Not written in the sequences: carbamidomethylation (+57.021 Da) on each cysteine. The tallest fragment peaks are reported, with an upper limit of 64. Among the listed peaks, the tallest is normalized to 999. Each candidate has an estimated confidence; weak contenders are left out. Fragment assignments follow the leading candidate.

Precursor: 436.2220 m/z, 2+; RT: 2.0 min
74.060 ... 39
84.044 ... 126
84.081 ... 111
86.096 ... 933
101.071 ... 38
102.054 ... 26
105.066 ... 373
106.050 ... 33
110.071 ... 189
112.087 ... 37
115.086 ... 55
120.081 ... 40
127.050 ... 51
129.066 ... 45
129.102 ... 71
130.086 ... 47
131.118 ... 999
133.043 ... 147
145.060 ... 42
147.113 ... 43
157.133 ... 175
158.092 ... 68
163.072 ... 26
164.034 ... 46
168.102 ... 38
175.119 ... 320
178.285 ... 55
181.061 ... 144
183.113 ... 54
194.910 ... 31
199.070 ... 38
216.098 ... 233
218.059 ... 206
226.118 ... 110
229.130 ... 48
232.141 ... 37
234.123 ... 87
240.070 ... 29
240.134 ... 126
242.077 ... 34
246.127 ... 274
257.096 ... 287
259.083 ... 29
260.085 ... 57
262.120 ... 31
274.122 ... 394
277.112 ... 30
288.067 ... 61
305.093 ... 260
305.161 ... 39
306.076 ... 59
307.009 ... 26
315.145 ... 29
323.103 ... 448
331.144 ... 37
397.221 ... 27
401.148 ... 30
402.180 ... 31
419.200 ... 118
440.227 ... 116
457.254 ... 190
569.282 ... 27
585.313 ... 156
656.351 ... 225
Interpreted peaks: 84.044 (immonium Q-17), 101.071 (immonium Q), 112.087 (immonium R-17), 158.092 (y1-17), 175.119 (y1), 199.070 (b2-17), 216.098 (b2), 229.130 (y4(2+)), 232.141 (y2), 440.227 (y4-17), 457.254 (y4), 585.313 (y6), 656.351 (y7)
ID: SQAGAPQGR
Conf.: firm
Not ruled out: none
Modified residues: none | Precursor mass error: -1.5 ppm | Intensity explained: 20% | Backbone bonds with an ion: 5 of 8 | Source protein: Gelsolin (GSN, P06396) | Species: Homo sapiens

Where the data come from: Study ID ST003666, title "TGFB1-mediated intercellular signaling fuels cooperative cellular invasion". Species: Homo sapiens. The sample: material: conditioned medium; strain: follower subpopulation. Peptides were generated by digestion with trypsin. Acquired on Thermo Orbitrap Fusion Lumos Tribrid with HCD.